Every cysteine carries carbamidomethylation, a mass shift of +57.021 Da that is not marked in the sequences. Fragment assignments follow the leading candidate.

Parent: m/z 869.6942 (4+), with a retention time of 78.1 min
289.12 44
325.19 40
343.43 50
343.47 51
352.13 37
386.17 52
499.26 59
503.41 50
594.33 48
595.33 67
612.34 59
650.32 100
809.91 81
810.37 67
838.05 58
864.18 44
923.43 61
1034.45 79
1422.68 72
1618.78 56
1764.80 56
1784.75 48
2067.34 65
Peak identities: 289.12 b3; 325.19 int(NPI); 386.17 b4; 499.26 b5; 594.33 b6-18; 612.34 b6; 650.32 y8; 809.91 y18(2+); 923.43 y10; 1422.68 y16
Best candidate: SSNPIIPSQSAASSAIAFQPVGTGGVQLCGGGSTGSK
Match probability: 60%
Alternative assignments: none
Observed mass: 3474.748 Da

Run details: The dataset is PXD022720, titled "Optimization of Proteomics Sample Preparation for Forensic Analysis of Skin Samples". Taxonomy: Homo sapiens. Sample details: material: epidermal skin (pooled from donors); extract: ProteaseMAX surfactant; time: 16 h trypsin digestion; digestion temperature: 37 °C. Digestion of the proteins employed trypsin. Acquisition instrument: Q Exactive.